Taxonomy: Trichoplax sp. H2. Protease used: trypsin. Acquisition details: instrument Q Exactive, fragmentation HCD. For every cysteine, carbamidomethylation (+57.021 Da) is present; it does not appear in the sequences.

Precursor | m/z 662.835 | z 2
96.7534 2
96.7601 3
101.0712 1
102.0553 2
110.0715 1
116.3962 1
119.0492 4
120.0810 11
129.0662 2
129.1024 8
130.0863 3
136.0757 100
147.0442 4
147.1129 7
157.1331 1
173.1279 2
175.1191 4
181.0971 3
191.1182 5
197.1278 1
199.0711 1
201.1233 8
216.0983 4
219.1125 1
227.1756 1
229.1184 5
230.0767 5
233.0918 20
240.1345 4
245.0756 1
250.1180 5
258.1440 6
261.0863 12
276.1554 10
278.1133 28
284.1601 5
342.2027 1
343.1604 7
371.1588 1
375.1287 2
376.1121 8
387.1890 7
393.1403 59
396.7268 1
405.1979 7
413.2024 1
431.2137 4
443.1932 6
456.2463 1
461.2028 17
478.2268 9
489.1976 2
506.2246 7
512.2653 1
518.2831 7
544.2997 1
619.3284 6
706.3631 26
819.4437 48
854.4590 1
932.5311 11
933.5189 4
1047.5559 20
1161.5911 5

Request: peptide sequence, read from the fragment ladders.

For the precursor at m/z 662.835 in charge state 2+, the neutral mass is 1323.655 Da.

Series: y; read from: C-terminus; start: water plus a proton (19.018):
y1 147.1129: +128.0951 = K
y2 276.1554: +129.0425 = E
y3 405.1979: +129.0425 = E
y4 518.2831: +113.0852 = L/I
y5 619.3284: +101.0453 = T
y6 706.3631: +87.0347 = S
y7 819.4437: +113.0806 = L/I
y8 932.5311: +113.0874 = L/I
y9 1047.5559: +115.0248 = D
y10 1161.5911: +114.0352 = N
From the last y ion to the whole peptide (MH+): 163.07 = Y

Stepping through the b ions from the N-terminus, beginning from a proton (1.007):
b2 278.1133: +277.1060 = a mass that would fit N + Y
b3 393.1403: +115.0270 = D
b4 506.2246: +113.0843 = L/I

matched_peptide = YNDIISTLEEK; calculated_mass = 1323.656 Da. The ladders do not distinguish L from I.

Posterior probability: 99%
Peak labels:
136.0757	Imm-Y
393.1403	b3+
819.4437	y7+
278.1133	b2+
706.3631	y6+
1047.5559	y9+
261.0863	b2-NH3+
932.5311	y8+
276.1554	y2+
478.2268	a4+
376.1121	b3-NH3+
201.1233	internal IS
129.1024	y1-H2O+
147.1129	y1+
343.1604	internal NDI
405.1979	y3+
387.1890	y3-H2O+
518.2831	y4+
506.2246	b4+
258.1440	y2-H2O+
619.3284	y5+
250.1180	a2+
230.0767	internal ND
1161.5911	y10+
229.1184	internal DI
431.2137	internal STLE
130.0863	y1-NH3+
375.1287	b3-H2O+
102.0553	Imm-E
489.1976	b4-NH3+
173.1279	internal IS-CO
227.1756	internal II
456.2463	internal NDII
342.2027	internal DII